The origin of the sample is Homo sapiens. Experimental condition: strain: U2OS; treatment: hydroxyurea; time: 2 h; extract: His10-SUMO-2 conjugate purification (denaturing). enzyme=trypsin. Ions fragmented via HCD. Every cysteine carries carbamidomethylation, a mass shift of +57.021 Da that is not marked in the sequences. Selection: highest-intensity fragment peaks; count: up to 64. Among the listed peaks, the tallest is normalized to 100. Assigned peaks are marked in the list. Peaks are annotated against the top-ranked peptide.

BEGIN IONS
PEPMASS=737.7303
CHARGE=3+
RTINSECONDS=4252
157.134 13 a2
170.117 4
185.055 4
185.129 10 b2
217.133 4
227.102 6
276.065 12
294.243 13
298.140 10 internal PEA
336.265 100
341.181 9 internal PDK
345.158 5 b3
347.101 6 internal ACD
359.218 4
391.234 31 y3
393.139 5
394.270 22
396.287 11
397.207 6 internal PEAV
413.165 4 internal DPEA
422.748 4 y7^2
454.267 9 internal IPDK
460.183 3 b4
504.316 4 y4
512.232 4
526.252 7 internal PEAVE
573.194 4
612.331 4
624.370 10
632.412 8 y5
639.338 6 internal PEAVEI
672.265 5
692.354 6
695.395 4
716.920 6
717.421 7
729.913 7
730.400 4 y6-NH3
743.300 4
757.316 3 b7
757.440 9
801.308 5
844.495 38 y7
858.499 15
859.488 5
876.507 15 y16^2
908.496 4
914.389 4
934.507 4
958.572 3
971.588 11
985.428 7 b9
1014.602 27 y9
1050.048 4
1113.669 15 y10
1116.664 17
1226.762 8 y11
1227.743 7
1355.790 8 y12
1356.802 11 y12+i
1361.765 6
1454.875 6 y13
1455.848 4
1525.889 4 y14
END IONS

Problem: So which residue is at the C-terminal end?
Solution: K (lysine).

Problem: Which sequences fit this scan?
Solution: IACDPEAVEIVGIPDKIPFK 0.99

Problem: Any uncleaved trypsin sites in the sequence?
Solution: 1, after K16.